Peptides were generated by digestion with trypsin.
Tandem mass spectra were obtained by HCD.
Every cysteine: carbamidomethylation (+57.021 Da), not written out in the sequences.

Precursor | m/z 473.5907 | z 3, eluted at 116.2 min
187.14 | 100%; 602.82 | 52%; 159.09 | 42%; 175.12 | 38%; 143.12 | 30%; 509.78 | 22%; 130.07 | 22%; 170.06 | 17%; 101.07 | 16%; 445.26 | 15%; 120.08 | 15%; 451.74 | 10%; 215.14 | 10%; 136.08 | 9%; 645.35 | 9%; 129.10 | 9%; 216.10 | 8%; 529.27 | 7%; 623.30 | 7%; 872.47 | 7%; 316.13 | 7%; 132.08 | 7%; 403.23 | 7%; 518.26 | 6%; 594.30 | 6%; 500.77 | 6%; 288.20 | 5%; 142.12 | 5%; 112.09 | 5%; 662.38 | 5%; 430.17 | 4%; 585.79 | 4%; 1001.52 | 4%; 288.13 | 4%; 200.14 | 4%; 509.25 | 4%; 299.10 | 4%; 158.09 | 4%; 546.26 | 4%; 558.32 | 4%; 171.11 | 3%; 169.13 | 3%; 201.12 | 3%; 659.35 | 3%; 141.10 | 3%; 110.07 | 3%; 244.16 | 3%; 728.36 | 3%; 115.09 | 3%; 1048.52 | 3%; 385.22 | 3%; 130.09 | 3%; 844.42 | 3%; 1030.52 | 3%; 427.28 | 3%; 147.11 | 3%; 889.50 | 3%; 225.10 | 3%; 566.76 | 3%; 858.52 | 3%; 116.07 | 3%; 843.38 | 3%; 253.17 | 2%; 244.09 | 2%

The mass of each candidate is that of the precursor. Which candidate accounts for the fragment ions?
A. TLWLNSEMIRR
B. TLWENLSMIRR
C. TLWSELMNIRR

B, TLWENLSMIRR. The counts of b and y ions that match are 6 for A, 9 for B and 5 for C.

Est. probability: 0.99
Assigned peaks: a2+ (187.14), y9++ (602.82), imm. W (159.09), y1+ (175.12), y8++ (509.78), y7++ (445.26), b2+ (215.14), y5-NH3+ (645.35), y7-NH3+ (872.47), internal WE (316.13), y9-NH3++ (594.30), y8-H2O++ (500.77), imm. R-NH3 (112.09), y5+ (662.38), internal WEN (430.17), y8-NH3+ (1001.52), internal WE-CO (288.13), y1-NH3+ (158.09), y4-NH3+ (558.32), internal LS (201.12), y10++ (659.35), b7+ (844.42), y3-NH3+ (427.28), y7+ (889.50), internal EN (244.09)